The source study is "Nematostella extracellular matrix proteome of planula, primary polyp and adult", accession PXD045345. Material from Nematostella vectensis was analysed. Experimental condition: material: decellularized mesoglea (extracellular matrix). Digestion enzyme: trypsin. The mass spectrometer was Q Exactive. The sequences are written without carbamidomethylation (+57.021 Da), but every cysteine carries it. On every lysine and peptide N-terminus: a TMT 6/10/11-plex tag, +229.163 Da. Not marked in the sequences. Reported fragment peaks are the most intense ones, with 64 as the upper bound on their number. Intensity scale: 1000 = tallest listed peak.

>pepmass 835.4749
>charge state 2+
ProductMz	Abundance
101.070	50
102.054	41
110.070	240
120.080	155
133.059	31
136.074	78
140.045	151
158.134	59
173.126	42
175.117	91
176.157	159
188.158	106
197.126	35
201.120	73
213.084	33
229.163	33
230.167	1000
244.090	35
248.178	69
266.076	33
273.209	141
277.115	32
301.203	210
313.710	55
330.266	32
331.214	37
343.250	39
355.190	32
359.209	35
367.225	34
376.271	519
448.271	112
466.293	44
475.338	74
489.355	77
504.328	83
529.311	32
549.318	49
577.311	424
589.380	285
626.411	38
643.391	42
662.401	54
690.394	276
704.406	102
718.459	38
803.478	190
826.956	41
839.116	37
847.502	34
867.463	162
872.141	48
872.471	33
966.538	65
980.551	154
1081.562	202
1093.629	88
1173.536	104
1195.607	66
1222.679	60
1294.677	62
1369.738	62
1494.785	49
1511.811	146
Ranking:
  AFEIIYDNVK, 99%
Modifications: only the fixed ones
Precursor error: -8.4 ppm
Bond coverage: 9 of 9
Organism: Nematostella vectensis
Measured neutral mass: 1668.935 Da
Residues whose order the peaks leave open: none
What each peak is: 102.05 imm. E, 120.08 imm. F, 136.07 imm. Y, 230.17 intact tag, 273.21 a1, 277.12 internal FE, 301.20 b1, 376.27 y1, 448.27 b2, 475.34 y2, 549.32 a3, 577.31 b3, 589.38 y3, 662.40 a4, 690.39 b4, 704.41 y4, 803.48 b5, 826.96 prec-NH3++, 867.46 y5, 966.54 b6, 980.55 y6, 1081.56 b7, 1093.63 y7, 1195.61 b8, 1222.68 y8, 1294.68 b9, 1369.74 y9